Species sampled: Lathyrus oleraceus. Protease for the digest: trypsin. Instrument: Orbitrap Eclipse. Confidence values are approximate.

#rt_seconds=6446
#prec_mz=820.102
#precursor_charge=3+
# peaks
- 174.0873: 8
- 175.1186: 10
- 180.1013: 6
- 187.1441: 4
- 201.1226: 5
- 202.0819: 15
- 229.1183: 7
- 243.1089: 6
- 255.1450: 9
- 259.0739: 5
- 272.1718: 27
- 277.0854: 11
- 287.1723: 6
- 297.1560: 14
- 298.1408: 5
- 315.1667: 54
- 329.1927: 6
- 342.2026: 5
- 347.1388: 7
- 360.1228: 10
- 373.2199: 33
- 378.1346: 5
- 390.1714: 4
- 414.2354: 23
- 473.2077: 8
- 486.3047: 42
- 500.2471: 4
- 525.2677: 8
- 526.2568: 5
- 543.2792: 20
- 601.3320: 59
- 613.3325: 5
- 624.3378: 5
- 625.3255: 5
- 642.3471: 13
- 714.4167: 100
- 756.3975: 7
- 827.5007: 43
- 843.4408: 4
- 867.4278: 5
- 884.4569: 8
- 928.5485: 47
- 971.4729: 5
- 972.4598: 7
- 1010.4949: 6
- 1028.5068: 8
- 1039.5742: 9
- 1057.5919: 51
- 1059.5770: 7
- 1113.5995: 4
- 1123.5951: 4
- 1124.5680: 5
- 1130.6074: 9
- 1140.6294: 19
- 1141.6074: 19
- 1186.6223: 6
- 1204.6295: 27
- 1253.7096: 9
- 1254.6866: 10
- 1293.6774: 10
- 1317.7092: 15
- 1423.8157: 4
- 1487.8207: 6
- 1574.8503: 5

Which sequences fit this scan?
  NSLVEVNQSGLLM[+15.9949]ETIIDITPR	firm, 99%

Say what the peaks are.
y6 714.4167; y5 601.3320; b3 315.1667; y9 1057.5919; y8 928.5485; y7 827.5007; y4 486.3047; y3 373.2199; y2 272.1718; y10 1204.6295; b4 414.2354; b5 543.2792; y10-64 1140.6294; y11 1317.7092; b2 202.0819; b3-18 297.1560; b6 642.3471; internal M[+15.9949]E 277.0854; internal M[+15.9949]ET-18 360.1228; y1 175.1186; y11-64 1253.7096; y9-18 1039.5742; y2-17 255.1450; b5-18 525.2677; a2 174.0873; b10 1028.5068; b8 884.4569; b7 756.3975; internal VE 229.1183; internal NQ 243.1089; y13 1487.8207; b10-18 1010.4949; a3 287.1723; y10-18 1186.6223; b11-17 1124.5680; y14 1574.8503; b9 971.4729; internal SL 201.1226; b3-17 298.1408; b5-17 526.2568; internal LVE 342.2026; internal M[+15.9949]E-18 259.0739; b6-17 625.3255; internal M[+15.9949]ET 378.1346; b8-17 867.4278; b6-18 624.3378; y13-64 1423.8157; y15-17^2+ 843.4408; internal LM[+15.9949]E 390.1714

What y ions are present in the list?
y1, y2, y3, y4, y5, y6, y7, y8, y9, y10, y11, y13 and y14.

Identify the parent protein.
Protein TRIGALACTOSYLDIACYLGLYCEROL 2 (KIW84_055277, A0A9D4WXR6, Pisum sativum), residues 168 to 189.